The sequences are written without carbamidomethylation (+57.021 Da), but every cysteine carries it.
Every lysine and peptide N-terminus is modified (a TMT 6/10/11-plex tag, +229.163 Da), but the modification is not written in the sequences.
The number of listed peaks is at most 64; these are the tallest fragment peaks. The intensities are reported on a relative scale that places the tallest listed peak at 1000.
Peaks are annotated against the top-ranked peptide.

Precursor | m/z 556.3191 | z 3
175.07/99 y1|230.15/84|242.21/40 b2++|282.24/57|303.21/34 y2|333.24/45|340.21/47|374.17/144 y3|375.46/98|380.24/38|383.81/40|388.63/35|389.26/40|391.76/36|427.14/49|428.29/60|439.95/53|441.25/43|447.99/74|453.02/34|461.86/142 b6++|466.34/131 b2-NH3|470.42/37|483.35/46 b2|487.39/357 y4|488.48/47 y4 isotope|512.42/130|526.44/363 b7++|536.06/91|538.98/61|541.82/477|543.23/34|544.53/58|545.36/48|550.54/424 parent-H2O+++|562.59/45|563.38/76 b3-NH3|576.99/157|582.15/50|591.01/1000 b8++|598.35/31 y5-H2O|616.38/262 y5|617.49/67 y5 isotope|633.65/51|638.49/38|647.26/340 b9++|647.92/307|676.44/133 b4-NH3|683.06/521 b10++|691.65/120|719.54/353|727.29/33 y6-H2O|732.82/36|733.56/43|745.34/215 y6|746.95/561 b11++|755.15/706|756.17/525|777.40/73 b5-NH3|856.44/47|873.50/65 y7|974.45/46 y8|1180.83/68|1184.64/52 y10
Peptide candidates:
* PRPLTQEEIAQR, probability 99%
Theoretical neutral mass: 1665.9365 Da
Mass error: -0.6 ppm
Matched intensity: 55%
Backbone bonds with an ion: 9 of 11
Organism: Homo sapiens
Order not fixed by the main ion series: P1-R2, P3-L4

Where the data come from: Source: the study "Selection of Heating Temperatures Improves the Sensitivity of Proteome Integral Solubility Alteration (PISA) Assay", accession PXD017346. The specimen is from Homo sapiens. Sample conditions: material: cell line lysate. The sample was digested using trypsin. The instrument in this experiment was Orbitrap Fusion; ions were fragmented by CID. Low-resolution MS/MS; allow 0.5 m/z on fragment masses.